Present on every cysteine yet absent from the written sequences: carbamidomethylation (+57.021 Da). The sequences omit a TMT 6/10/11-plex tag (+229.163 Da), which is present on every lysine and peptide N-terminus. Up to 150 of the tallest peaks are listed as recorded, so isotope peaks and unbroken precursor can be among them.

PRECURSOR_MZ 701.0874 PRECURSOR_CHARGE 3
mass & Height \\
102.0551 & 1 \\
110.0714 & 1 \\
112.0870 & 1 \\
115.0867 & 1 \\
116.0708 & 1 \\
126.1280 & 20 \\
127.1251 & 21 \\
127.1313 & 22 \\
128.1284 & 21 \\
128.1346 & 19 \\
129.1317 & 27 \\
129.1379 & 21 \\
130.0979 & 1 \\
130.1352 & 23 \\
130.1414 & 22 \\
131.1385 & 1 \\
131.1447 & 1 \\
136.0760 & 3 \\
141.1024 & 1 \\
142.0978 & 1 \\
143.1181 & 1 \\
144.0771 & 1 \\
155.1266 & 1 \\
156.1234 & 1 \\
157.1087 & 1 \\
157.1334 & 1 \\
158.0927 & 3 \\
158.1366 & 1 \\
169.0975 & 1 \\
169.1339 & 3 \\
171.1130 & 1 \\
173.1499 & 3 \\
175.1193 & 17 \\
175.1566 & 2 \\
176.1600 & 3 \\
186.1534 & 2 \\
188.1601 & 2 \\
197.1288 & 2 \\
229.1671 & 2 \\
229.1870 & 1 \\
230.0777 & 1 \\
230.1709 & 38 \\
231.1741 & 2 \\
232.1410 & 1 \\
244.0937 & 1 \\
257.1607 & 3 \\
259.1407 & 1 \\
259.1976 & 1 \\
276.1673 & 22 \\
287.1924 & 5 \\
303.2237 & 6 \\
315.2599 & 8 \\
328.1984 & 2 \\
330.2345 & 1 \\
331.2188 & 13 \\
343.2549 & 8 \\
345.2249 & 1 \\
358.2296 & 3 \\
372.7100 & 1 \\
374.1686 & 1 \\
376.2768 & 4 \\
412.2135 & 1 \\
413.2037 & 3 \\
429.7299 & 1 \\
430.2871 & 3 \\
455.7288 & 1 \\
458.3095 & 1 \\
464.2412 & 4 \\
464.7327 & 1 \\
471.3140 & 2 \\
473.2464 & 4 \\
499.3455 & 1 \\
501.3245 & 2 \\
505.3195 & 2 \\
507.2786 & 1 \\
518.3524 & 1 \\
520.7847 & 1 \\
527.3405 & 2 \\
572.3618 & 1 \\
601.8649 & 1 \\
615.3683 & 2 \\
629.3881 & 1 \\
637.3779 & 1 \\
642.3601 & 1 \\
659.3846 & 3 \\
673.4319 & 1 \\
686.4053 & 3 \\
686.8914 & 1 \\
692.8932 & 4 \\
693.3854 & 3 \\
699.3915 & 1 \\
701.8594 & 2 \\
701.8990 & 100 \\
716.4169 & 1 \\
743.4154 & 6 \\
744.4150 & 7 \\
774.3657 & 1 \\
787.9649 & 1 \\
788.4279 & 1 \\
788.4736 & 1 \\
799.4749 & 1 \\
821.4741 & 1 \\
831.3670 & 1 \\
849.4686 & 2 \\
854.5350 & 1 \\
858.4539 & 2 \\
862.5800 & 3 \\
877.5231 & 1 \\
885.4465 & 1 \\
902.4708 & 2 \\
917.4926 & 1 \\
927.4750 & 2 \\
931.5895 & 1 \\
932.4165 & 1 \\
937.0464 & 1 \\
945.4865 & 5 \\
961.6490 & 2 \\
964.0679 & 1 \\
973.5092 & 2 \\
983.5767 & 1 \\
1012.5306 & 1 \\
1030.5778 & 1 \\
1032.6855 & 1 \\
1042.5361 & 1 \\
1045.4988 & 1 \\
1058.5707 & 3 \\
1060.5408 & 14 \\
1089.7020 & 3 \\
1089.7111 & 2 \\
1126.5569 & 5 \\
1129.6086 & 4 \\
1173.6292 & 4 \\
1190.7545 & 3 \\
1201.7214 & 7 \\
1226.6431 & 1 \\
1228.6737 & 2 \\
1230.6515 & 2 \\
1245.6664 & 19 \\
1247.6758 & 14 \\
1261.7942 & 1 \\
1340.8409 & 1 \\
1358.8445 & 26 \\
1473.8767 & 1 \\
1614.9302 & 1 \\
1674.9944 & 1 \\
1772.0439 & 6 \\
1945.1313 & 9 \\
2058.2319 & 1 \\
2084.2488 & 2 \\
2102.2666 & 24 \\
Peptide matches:
1. TPVTDPATGAVKEK (99%)
Mods: only the fixed ones; Formula: C85[13C]12H164N19[15N]3O28; Calculated monoisotopic mass: 2100.2399 Da; Explained intensity: 43%; Bonds covered: 12 of 13; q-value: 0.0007; From protein: Very long-chain specific acyl-CoA dehydrogenase, mitochondrial (ACADVL, P49748); Location: 265-278; Precursor neutral mass: 2100.240 Da
Marked peaks:
102.0551	immonium E
126.1280	tag reporter
127.1251	tag reporter
127.1313	tag reporter
128.1284	tag reporter
128.1346	tag reporter
129.1317	tag reporter
129.1379	tag reporter
130.1352	tag reporter
130.1414	tag reporter
131.1385	tag reporter
131.1447	tag reporter
230.1709	intact tag
231.1741	intact tag M+1
303.2237	a1
331.2188	b1
376.2768	y1
499.3455	a3
505.3195	y2
527.3405	b3
743.4154	b5
787.9649	y11(2+)
788.4736	y11(2+) M+1
862.5800	y3
961.6490	y4
1032.6855	y5
1089.7020	y6
1190.7545	y7
1261.7942	y8
1340.8409	y9-H2O
1358.8445	y9
1473.8767	y10

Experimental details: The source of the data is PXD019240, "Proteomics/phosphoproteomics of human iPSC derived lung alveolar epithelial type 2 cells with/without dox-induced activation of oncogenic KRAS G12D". Biological source: Homo sapiens. Recorded for this sample: strain: iPSC line with NKX2-1 GFP and SFTPC tdTomato reporters; material: iPSC-derived alveolar epithelial type 2 cells; genotype: doxycycline-inducible KRAS G12D in AAVS1; extract: whole proteome; tmt mix: doxycycline vs vehicle. Protein digestion was performed with trypsin. The peptides were measured on Q Exactive HF-X. The software merged each recognised isotope cluster into one peak at charge 1.